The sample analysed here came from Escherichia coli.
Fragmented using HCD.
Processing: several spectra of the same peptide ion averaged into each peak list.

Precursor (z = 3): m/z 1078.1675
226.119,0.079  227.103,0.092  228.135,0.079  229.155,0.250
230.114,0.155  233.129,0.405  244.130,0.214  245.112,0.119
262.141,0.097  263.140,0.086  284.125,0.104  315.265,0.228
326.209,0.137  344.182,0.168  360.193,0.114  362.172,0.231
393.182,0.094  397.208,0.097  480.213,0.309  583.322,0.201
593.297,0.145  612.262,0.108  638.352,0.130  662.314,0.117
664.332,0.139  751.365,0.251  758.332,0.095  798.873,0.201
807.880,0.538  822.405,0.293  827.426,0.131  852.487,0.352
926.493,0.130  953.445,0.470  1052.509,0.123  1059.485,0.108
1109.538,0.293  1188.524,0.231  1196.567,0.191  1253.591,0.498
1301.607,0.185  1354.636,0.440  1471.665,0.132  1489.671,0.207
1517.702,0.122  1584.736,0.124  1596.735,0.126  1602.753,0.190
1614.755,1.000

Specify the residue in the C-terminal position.
Lysine, written K.

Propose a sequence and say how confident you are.
GGEDGTLQGMLELM[Oxidation]GLPYTGSGVMASALSMDK [99%]

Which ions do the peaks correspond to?
  230.11 internal-ASA
  244.13 y2-18
  245.11 y2-17
  262.14 y2
  362.17 internal-PYT
  393.18 y3
  480.21 y4
  593.30 y5
  612.26 b7-18
  664.33 y6
  751.37 y7
  758.33 b8
  798.87 y16-18(2+)
  807.88 y16(2+)
  822.41 y8
  953.45 y9
  1052.51 y10
  1059.49 b11
  1109.54 y11
  1188.52 b12
  1196.57 y12
  1253.59 y13
  1301.61 b13
  1354.64 y14
  1517.70 y15
  1596.74 y16-18
  1614.76 y16